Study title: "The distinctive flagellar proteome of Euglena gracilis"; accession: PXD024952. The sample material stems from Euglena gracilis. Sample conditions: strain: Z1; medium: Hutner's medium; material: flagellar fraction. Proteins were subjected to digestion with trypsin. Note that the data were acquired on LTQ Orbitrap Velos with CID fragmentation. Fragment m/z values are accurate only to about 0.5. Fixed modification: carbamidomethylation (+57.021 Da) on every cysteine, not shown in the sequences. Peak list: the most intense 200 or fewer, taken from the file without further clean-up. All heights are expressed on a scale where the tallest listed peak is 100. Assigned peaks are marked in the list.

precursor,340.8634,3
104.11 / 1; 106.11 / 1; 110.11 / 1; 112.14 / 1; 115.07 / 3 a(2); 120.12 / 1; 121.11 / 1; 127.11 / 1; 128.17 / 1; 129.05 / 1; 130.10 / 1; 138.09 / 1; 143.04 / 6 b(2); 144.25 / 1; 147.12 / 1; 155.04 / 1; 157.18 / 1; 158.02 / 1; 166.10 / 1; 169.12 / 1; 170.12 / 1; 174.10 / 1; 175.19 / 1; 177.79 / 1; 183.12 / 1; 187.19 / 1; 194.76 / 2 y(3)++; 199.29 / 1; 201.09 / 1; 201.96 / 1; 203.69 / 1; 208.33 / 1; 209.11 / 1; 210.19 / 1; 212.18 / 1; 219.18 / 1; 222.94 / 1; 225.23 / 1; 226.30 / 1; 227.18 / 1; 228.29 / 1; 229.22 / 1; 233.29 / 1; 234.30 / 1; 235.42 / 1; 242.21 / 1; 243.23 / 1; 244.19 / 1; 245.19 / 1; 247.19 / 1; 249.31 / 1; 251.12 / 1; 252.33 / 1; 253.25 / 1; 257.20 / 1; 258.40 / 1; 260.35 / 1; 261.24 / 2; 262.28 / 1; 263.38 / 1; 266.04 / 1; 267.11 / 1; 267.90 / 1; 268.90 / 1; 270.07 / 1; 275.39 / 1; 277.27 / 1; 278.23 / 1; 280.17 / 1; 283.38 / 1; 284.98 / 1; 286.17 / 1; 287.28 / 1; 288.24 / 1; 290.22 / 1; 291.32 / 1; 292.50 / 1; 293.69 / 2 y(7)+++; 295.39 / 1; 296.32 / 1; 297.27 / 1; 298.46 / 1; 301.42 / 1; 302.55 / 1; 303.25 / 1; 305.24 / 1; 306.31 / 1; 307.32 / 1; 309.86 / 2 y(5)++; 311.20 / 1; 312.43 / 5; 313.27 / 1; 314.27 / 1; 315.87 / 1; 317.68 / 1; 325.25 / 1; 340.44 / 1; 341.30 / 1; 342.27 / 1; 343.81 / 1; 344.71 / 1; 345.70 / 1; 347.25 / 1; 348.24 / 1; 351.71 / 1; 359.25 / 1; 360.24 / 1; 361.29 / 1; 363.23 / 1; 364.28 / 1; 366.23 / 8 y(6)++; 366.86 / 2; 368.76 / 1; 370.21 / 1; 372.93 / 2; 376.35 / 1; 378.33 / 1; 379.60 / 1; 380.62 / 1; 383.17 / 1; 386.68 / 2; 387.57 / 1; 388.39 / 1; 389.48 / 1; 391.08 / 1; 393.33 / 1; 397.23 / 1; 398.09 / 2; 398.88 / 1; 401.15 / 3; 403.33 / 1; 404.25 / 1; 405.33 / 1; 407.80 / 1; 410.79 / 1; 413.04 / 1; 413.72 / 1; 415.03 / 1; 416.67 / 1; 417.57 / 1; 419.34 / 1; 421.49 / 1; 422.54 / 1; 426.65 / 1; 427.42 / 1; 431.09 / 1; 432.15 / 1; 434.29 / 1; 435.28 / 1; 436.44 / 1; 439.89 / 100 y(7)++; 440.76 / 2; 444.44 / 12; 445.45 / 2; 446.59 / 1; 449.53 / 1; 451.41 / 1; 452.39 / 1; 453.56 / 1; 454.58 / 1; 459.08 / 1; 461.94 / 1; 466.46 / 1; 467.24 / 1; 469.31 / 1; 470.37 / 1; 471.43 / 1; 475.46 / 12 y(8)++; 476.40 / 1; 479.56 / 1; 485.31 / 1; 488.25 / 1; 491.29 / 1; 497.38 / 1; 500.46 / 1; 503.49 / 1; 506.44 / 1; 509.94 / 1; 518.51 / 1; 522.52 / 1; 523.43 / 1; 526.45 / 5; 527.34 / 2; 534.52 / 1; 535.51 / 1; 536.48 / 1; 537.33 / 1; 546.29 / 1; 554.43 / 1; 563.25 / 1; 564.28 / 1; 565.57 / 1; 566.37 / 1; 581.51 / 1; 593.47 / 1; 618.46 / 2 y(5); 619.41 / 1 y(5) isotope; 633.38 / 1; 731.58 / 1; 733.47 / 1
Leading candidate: AAFLDDIKK (99%)
PTMs: none
Formula: C47H77N11O14
Precursor error: +3.2 ppm
Share of listed intensity explained: 57%
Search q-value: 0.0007
Source protein: 6-phosphogluconate dehydrogenase, decarboxylating (gnd, B2NIV9)
Residues whose order the peaks leave open: I7-K9